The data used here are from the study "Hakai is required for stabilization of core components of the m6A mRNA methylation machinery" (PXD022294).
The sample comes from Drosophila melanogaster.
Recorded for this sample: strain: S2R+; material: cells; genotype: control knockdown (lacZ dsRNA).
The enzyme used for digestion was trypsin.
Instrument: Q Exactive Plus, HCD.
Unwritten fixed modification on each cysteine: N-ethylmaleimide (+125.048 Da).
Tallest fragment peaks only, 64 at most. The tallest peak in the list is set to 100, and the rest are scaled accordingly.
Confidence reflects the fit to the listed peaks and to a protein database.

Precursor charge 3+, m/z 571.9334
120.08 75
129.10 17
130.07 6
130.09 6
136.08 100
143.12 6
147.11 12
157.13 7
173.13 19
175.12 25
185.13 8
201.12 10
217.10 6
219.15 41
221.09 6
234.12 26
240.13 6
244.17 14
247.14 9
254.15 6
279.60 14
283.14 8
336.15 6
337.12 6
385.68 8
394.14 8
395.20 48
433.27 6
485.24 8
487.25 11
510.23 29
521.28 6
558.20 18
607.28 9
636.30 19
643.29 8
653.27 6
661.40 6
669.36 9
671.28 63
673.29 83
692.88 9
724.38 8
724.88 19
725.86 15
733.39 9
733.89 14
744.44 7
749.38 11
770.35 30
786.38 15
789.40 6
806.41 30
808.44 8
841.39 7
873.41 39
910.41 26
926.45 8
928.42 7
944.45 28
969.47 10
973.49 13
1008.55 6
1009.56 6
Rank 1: HSM(ox)EGLVASLYDYGR
Estimated confidence: near certain, 99%
Molecular formula: C74H112N20O25S
Monoisotopic mass: 1712.7828 Da
Error: -2.6 ppm
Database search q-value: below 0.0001
Fragment assignments:
- 175.12: y1
- 395.20: y3
- 510.23: y4
- 673.29: y5
- 786.38: y6
- 873.41: y7
- 944.45: y8
- 558.20: b5
- 279.60: b5++
- 671.28: b6
- 336.15: b6++
- 770.35: b7
- 385.68: b7++
- 841.39: b8
- 928.42: b9
- 607.28: b6-CH4SO
- 653.27: b6-H2O
- 910.41: b9-H2O
- 643.29: a6
- 173.13: int(SL-CO)
- 201.12: int(SL)
- 221.09: int(YG)
- 136.08: immonium Y